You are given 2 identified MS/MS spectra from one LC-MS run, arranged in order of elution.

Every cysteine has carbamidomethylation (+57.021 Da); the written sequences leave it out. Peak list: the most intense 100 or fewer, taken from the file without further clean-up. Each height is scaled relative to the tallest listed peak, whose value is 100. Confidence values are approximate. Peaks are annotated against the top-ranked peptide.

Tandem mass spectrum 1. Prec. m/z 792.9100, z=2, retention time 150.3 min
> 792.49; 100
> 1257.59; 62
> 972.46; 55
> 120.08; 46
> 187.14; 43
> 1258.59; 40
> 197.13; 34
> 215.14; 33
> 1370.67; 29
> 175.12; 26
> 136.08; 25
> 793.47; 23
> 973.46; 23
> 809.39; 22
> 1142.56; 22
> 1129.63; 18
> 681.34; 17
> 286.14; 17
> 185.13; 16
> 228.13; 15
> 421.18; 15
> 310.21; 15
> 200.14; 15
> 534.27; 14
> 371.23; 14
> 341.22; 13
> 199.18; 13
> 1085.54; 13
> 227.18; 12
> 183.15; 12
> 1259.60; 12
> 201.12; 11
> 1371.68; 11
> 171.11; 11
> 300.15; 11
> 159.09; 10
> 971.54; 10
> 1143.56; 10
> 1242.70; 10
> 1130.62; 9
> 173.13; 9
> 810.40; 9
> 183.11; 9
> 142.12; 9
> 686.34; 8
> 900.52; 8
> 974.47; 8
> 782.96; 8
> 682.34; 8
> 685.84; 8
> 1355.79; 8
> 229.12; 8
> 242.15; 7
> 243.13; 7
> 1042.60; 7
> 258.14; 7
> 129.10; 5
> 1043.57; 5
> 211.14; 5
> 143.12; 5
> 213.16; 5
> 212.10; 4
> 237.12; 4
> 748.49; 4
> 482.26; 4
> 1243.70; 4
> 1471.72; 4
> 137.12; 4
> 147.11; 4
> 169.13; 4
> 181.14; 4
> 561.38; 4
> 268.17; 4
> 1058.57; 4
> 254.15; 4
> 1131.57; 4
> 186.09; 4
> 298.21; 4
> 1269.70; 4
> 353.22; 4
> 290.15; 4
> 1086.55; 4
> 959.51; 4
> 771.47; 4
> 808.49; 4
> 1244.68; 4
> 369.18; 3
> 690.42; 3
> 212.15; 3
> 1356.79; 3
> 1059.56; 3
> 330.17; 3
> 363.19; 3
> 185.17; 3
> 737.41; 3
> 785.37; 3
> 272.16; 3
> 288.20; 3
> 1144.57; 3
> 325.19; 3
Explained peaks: y1 = 175.12, y2 = 290.15, y3 = 421.18, y4 = 534.27, y5 = 681.34, y6 = 809.39, y7 = 972.46, y8 = 1085.54, y9 = 1142.56, y10 = 1257.59, y11 = 1370.67, y11^2 = 685.84, y12 = 1471.72, b2 = 215.14, b2-H2O = 197.13, b3-H2O = 310.21, b5-H2O = 482.26, a2 = 187.14, internal-GI-CO = 143.12, internal-GI = 171.11, internal-LN[Deamidated]-CO = 201.12, internal-LN[Deamidated] = 229.12, internal-LN[Deamidated]G = 286.14, internal-TLN[Deamidated] = 330.17, imm(F) = 120.08, imm(Y) = 136.08, y5 iso1 = 682.34, y11^2 iso1 = 686.34, y6 iso1 = 810.40, y7 iso1 = 973.46, y7 iso2 = 974.47, y8 iso1 = 1086.55, y9 iso1 = 1143.56, y9 iso2 = 1144.57, y10 iso1 = 1258.59, y10 iso2 = 1259.60, y11 iso1 = 1371.68
Best candidate: ITLN[Deamidated]GIYQFIMDR - 99%
Mass error: +2.3 ppm
Observed mass: 1583.805 Da

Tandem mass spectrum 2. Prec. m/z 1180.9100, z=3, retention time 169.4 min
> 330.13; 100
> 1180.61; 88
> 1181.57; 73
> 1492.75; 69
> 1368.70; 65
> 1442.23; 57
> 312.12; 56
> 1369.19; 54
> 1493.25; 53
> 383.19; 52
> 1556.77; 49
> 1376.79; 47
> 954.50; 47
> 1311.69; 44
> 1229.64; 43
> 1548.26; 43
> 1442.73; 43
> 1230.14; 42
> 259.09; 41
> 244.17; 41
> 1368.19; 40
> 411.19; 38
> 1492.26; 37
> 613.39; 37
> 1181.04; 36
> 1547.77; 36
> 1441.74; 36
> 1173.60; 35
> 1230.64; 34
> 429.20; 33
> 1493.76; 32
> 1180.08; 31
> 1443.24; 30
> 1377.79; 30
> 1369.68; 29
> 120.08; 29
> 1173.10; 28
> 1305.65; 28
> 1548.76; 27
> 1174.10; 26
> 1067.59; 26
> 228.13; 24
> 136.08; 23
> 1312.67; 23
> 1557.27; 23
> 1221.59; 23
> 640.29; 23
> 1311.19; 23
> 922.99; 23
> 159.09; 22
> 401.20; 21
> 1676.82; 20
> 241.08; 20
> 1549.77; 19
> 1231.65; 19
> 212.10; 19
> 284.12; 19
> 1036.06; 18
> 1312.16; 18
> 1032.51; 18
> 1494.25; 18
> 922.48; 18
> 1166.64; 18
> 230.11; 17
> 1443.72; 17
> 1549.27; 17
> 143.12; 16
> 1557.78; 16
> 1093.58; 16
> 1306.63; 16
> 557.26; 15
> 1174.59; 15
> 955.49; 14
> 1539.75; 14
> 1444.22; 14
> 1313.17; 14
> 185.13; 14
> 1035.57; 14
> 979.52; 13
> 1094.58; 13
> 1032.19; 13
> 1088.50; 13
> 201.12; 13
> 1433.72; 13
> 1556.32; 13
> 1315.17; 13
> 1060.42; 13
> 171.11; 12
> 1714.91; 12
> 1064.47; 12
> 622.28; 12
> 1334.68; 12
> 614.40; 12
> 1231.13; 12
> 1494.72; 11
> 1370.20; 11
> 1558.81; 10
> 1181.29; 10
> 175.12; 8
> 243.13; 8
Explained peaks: y2 = 244.17, y9 = 954.50, y10 = 1067.59, y11 = 1166.64, y13 = 1376.79, y16 = 1714.91, y17^2 = 922.48, y19^2 = 1035.57, y21^2 = 1173.10, y22^2 = 1229.64, y23^2 = 1311.19, y24^2 = 1368.19, y25^2 = 1441.74, y26^2 = 1492.26, b2 = 259.09, b3 = 330.13, b4 = 429.20, b5 = 557.26, y27-NH3^2 = 1547.77, b2-H2O = 241.08, b3-H2O = 312.12, b4-H2O = 411.19, b6-H2O = 640.29, b9-H2O = 1064.47, a4 = 401.20, internal-AV-CO = 143.12, internal-AV = 171.11, internal-PN = 212.10, internal-VQ = 228.13, internal-QT = 230.11, internal-IE = 243.13, imm(F) = 120.08, imm(Y) = 136.08, y9 iso1 = 955.49, y19^2 iso1 = 1036.06, y21^2 iso1 = 1173.60, y21^2 iso2 = 1174.10, y21^2 iso3 = 1174.59, y22^2 iso1 = 1230.14, y22^2 iso2 = 1230.64, y22^2 iso3 = 1231.13, y23^2 iso1 = 1311.69, y24^2 iso1 = 1368.70, y24^2 iso2 = 1369.19, y13 iso1 = 1377.79, y26^2 iso1 = 1492.75, y26^2 iso2 = 1493.25, y26^2 iso3 = 1493.76, y27-NH3^2 iso1 = 1548.26, y27-NH3^2 iso2 = 1548.76
Best candidate: EEAVQTFNYLCDLIESNHPIVLGPNNTNLPK isolated at M+1 - 90%
Protein: Importin-5 (IPO5, O00410)
Position in protein: 1007-1037
Observed mass: 3539.708 Da (M+1 peak)

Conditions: This sample is of Homo sapiens origin. Conditions of this sample: material: cells. The digesting enzyme was trypsin. MS2 fragmentation method: HCD.